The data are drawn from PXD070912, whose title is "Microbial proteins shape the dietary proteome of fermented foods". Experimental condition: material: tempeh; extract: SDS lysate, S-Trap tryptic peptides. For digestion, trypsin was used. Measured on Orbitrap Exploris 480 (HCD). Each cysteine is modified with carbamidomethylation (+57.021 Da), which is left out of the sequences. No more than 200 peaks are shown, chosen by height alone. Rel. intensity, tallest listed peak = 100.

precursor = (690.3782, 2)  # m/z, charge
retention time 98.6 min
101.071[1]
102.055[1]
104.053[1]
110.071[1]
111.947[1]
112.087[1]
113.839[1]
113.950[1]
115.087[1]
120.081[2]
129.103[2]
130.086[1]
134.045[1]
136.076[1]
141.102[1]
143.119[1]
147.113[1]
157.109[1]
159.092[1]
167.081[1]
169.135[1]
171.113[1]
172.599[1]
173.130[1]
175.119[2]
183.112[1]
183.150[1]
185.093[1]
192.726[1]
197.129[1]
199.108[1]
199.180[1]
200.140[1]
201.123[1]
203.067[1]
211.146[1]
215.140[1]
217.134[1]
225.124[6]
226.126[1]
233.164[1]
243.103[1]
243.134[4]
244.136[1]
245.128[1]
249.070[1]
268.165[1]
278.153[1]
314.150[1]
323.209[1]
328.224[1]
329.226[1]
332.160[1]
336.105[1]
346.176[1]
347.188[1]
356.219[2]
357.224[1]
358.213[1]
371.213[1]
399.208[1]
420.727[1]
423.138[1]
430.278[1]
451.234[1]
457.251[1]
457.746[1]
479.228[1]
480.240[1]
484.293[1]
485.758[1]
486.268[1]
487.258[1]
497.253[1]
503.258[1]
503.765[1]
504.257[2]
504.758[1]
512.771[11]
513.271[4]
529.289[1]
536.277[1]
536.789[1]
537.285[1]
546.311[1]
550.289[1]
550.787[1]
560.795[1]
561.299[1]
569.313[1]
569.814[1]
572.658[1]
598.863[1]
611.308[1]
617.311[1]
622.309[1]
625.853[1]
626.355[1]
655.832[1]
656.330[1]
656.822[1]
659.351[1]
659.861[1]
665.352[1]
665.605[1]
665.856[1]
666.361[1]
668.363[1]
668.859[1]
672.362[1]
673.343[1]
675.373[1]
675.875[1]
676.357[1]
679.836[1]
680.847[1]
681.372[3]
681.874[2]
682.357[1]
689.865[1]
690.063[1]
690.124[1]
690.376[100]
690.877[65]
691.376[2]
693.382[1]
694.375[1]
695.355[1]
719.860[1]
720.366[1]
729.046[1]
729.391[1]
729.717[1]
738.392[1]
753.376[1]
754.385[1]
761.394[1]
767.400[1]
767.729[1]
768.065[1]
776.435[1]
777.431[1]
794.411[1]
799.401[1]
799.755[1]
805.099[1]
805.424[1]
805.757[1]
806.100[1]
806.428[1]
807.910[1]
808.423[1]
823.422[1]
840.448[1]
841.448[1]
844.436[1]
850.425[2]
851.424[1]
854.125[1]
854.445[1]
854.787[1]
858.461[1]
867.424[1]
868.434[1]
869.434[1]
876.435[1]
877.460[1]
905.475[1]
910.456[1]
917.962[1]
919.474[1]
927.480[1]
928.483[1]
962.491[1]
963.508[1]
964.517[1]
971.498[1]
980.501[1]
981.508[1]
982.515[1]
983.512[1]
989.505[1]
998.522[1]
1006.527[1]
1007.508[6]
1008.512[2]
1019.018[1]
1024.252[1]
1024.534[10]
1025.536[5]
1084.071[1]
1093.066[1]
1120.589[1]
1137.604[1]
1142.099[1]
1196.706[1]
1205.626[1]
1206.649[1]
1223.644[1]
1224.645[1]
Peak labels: {"175.119": "y1 +R", "546.311": "y5", "693.382": "y6 +F", "840.448": "y7 +F", "420.727": "y7^2", "927.480": "y8 +S", "1024.534": "y9 +P", "512.771": "y9^2", "569.313": "y10^2 +I", "625.853": "y11^2 +L", "243.134": "b2 +[Acetyl]-SL", "356.219": "b3 +I", "1205.626": "b11", "157.109": "y1-18", "371.213": "y3-17", "529.289": "y5-17", "675.373": "y6-18", "676.357": "y6-17", "823.422": "y7-17", "910.456": "y8-17", "1006.527": "y9-18", "1007.508": "y9-17", "503.765": "y9-18^2", "504.257": "y9-17^2", "1120.589": "y10-17", "560.795": "y10-17^2", "225.124": "b2-18", "102.055": "a1", "215.140": "a2", "328.224": "a3", "681.372": "precursor-18^2", "690.376": "precursor^2", "167.081": "int. PS-18", "183.150": "int. IP-28", "185.093": "int. PS", "211.146": "int. IP", "314.150": "int. PSF-18", "332.160": "int. PSF", "479.228": "int. PSFF", "112.087": "Imm-R-17", "120.081": "Imm-F", "226.126": "b2-18+i", "244.136": "b2+i", "329.226": "a3+i", "357.224": "b3+i", "504.758": "y9-17^2+i", "513.271": "y9^2+i", "569.814": "y10^2+i", "626.355": "y11^2+i", "681.874": "precursor-18^2+i", "690.877": "precursor^2+i", "691.376": "precursor^2+2i", "841.448": "y7+i", "928.483": "y8+i", "1008.512": "y9-17+i", "1025.536": "y9+i"}
Leading candidate: [Acetyl]-SLIPSFFGTGRR
Probability: 99%
Mods: acetylation on the N-terminus; Calculated mass: 1378.7357 Da; Explained intensity: 84%; Residues the ladder does not order: G8-R11